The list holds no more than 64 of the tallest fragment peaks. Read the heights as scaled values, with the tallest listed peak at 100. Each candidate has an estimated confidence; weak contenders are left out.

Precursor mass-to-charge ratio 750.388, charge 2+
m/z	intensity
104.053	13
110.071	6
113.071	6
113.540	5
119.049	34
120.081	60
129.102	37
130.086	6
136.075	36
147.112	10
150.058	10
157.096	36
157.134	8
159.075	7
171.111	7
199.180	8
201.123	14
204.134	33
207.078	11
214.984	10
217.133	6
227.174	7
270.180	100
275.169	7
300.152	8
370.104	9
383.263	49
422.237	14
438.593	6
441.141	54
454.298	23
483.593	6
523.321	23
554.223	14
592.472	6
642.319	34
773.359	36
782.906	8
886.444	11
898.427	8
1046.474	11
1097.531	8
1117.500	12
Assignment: (carb)-LILAC(cam)IMGYFAGK (prob. 0.99)
Modified residues: carbamylation on the N-terminus and carbamidomethylation on C5; Elemental formula: C69H110N16O17S2; Monoisotopic mass: 1498.7676 Da; From protein: OCIA domain-containing protein 1 (OCIAD1, Q9NX40); Position in protein: 79-91; Residues the ladder does not order: G8-Y9
What each peak is:
147.11: y1+
204.13: y2+
275.17: y3+
422.24: y4+
642.32: y6+
773.36: y7+
886.44: y8+
1046.47: y9+
1117.50: y10+
157.10: b1+
270.18: b2+
383.26: b3+
454.30: b4+
130.09: y1-NH3+
129.10: a1+
199.18: internal IL-CO
227.17: internal IL
104.05: M immonium
120.08: F immonium
136.08: Y immonium

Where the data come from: In terms of species, the sample is from Homo sapiens. Recorded for this sample: material: glioblastoma cell line cells. Method used for fragmentation: HCD.